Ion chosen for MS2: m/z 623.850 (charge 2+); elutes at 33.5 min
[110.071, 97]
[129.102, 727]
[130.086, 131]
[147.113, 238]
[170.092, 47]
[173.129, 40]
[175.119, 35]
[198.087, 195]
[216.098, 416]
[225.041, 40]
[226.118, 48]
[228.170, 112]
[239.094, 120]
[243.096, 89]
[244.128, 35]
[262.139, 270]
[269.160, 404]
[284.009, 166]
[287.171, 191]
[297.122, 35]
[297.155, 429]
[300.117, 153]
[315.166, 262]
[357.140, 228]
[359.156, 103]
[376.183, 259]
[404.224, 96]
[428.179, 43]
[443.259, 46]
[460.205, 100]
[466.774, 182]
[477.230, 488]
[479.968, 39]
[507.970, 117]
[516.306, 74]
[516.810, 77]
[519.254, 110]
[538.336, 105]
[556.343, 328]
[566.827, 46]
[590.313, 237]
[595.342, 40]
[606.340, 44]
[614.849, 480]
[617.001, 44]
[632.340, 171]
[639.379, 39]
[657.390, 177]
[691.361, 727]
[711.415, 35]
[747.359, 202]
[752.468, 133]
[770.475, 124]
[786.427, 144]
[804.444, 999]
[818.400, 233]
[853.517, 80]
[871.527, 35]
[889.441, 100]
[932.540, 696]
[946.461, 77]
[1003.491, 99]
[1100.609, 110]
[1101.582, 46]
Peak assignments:
147.11  y1 +K
262.14  y2 +D
376.18  y3 +N
477.23  y4 +T
590.31  y5 +I
691.36  y6 +T
804.44  y7 +I
932.54  y8 +K
466.77  y8^2+
315.17  b3 +KAN[+0.9840]
443.26  b4 +K
556.34  b5 +I
657.39  b6 +T
770.48  b7 +I
871.53  b8 +T
129.10  y1-H2O
130.09  y1-NH3
244.13  y2-H2O
359.16  y3-NH3
460.21  y4-NH3
786.43  y7-H2O
1101.58  y10-NH3
297.16  b3-H2O
538.34  b5-H2O
639.38  b6-H2O
752.47  b7-H2O
853.52  b8-H2O
287.17  a3
614.85  parent-H2O^2+
198.09  int TN-H2O
216.10  int TN
Candidate: KAN[+0.9840]KITITNDK (0.90)
Modified residues: deamidation on N3; Intensity explained: 71%; Measured neutral mass: 1245.685 Da

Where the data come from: organism=Homo sapiens. Fragmentation was done with HCD.